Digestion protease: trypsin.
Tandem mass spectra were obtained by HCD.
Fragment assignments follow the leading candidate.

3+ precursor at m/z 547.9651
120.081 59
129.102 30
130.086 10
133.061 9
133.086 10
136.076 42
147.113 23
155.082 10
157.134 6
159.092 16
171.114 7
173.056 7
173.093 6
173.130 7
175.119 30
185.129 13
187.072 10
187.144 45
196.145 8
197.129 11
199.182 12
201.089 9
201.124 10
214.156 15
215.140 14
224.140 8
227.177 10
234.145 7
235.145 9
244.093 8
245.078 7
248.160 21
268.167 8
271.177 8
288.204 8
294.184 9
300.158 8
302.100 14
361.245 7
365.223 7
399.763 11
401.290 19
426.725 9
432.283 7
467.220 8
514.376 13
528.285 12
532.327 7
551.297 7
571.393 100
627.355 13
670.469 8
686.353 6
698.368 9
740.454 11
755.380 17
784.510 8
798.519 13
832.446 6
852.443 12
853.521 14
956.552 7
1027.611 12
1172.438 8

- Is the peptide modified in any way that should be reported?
  Nope.

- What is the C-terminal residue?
  Arginine, i.e. R.

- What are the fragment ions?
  [(175.119, "y1"), (288.204, "y2"), (401.290, "y3"), (514.376, "y4"), (571.393, "y5"), (670.469, "y6"), (784.510, "y7"), (956.552, "y9"), (215.140, "b2"), (271.177, "y2-NH3"), (197.129, "b2-H2O"), (187.144, "a2"), (244.093, "int(AGD)"), (302.100, "int(DEG)")]

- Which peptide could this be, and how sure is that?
  1. TLDEGVAGDNVGILLR (99%)

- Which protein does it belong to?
  Elongation factor Tu, chloroplastic (tufA, A0A0R6M985, Undaria pinnatifida), residues 276 to 291; it is shared, with other genes numbering 1.

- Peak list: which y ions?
  y1, y2, y3, y4, y5, y6, y7 and y9.

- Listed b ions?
  b2.

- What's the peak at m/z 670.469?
  The ion at m/z 670.469 is y6, corresponding to the last 6 residues (VGILLR), charge 1+.